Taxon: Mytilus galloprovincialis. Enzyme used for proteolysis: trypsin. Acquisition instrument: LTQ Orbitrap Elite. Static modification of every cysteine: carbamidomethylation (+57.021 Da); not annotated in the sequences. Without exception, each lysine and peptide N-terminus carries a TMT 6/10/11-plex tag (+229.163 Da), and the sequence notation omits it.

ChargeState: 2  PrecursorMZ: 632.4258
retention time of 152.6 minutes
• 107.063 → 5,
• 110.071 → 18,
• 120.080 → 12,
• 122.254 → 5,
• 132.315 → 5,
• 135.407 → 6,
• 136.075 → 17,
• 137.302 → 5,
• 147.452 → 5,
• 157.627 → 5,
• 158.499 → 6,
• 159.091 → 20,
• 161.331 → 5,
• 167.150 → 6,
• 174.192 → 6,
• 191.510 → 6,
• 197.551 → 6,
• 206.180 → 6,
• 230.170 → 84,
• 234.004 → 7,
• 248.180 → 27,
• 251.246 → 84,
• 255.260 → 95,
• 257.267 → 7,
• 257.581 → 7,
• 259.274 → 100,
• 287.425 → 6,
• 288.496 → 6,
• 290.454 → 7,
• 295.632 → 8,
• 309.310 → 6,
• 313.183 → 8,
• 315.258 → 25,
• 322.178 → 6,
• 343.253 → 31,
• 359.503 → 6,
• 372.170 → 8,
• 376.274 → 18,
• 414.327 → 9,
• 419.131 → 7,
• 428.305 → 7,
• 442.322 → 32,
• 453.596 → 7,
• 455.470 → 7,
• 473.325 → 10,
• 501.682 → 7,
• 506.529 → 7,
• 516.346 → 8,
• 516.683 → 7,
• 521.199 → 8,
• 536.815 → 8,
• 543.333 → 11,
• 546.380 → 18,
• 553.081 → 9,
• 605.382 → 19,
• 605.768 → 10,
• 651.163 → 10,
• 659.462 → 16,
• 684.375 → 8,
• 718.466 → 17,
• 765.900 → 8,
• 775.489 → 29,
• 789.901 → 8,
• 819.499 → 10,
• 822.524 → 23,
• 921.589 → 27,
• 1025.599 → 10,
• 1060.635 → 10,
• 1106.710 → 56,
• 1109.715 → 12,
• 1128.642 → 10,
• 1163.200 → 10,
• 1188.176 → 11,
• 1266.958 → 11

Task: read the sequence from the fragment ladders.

From precursor m/z 632.4258 and charge 2+, the neutral mass comes to 1262.837 Da.

y series from the C-terminal end, starting value H2O + H+ (19.018):
y1 376.274: +357.256 = K(+229.16)
y3 546.380: +170.106 = maybe A + V, or G + L/I; order not shown
y4 659.462: +113.082 = L/I
y5 822.524: +163.062 = Y
y6 921.589: +99.065 = V
Remainder from the last y ion to MH+: 342.26 = L/I with the terminal +229.16

b ladder, starting at 1.007 for a proton, read from the N-terminus:
b1 343.253: +342.246 = L/I with the terminal +229.16
b2 442.322: +99.069 = V
b3 605.382: +163.060 = Y
b4 718.466: +113.084 = L/I
b5 775.489: +57.023 = G
MH+ - H2O - last b ion: 470.34 = maybe K(+229.16) + L/I; order not shown

From b 775.489, y 376.274 and the neutral mass: 113.09 = L/I

LVYLGIK matches; calculated mass 1262.837 Da. Note that the steps do not separate L from I.

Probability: 0.99
Marked peaks:
| m/z | ion |
|---|---|
| 376.274 | y1 |
| 546.380 | y3 |
| 659.462 | y4 |
| 822.524 | y5 |
| 921.589 | y6 |
| 343.253 | b1 |
| 442.322 | b2 |
| 605.382 | b3 |
| 718.466 | b4 |
| 775.489 | b5 |
| 315.258 | a1 |
| 414.327 | a2 |
| 136.075 | Imm-Y |
| 230.170 | intact tag |